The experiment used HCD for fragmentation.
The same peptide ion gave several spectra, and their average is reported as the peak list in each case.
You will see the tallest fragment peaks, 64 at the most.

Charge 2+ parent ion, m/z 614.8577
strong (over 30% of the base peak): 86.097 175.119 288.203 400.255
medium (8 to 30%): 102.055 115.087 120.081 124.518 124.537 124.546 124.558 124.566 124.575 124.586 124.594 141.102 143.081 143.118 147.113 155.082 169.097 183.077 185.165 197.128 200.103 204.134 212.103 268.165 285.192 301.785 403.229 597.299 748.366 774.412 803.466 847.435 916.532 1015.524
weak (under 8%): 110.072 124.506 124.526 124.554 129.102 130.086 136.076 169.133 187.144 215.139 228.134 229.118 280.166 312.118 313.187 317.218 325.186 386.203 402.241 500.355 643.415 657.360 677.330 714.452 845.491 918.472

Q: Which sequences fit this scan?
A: AAGIAMALNVLGK - 99%

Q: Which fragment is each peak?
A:
- 86.10: immonium L/I
- 115.09: a(2)
- 129.10: y(1)-H2O
- 130.09: y(1)-NH3
- 143.08: b(2)
- 147.11: y(1)
- 200.10: b(3)
- 204.13: y(2)
- 285.19: a(4)
- 313.19: b(4)
- 317.22: y(3)
- 643.42: y(6)
- 714.45: y(7)
- 845.49: y(8)
- 916.53: y(9)

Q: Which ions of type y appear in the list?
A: y1, y2, y3, y6, y7, y8 and y9.

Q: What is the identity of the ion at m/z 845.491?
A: That's y(8) at m/z 845.491, in other words the last 8 residues (MALNVLGK), charge 1+.